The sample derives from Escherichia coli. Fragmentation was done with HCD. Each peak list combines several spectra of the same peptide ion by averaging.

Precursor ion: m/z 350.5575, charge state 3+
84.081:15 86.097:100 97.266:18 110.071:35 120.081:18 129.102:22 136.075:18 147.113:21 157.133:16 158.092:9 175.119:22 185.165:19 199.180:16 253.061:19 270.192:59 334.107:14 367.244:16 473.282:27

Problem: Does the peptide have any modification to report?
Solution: No.

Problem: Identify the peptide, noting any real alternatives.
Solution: RLPPLNALR
P(correct): 99%

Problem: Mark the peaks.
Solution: 86.097 (L/I immonium) | 158.092 (y1-NH3) | 175.119 (y1) | 270.192 (b2) | 367.244 (b3) | 473.282 (y4)

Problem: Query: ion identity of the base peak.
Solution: m/z 86.097 corresponds to L/I immonium, i.e. the immonium ion of leucine or isoleucine.